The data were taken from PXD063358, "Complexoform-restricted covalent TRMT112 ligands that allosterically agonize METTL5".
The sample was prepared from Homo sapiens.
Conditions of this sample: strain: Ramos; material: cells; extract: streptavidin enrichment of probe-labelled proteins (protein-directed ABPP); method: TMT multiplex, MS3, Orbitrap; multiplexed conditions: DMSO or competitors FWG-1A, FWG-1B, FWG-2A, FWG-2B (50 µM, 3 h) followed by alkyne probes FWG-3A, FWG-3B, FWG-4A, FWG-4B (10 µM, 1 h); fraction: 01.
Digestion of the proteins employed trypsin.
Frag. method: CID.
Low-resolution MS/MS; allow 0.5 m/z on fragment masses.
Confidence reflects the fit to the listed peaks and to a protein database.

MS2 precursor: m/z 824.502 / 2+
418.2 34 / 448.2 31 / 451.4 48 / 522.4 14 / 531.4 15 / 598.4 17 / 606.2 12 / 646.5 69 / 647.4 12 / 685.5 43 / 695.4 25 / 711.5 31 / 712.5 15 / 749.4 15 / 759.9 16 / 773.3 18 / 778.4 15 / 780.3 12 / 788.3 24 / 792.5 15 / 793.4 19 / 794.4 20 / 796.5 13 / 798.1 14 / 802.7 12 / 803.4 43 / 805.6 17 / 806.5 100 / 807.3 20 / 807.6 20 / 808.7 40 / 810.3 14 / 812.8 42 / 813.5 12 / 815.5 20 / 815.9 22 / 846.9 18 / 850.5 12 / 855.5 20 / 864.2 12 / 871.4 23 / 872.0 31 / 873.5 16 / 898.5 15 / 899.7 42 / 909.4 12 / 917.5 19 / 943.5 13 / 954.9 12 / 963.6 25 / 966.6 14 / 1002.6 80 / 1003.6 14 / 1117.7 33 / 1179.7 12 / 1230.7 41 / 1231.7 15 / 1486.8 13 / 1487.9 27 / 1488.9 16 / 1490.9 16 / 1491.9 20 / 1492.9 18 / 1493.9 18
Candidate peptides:
1. (+304.21)-LIDFGLSFK(+304.21) - high
Bonds covered: 8 of 8
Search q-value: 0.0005
Organism: Homo sapiens
Order not fixed by the main ion series: none
Peaks accounted for:
418.2: b1
451.4: y1
531.4: b2
598.4: y2
646.5: b3
647.4: b3 isotope
685.5: y3
793.4: b4
815.5: prec-H2O^2
850.5: b5
855.5: y5
963.6: b6
1002.6: y6
1003.6: y6 isotope
1117.7: y7
1179.7: b8-H2O
1230.7: y8
1231.7: y8 isotope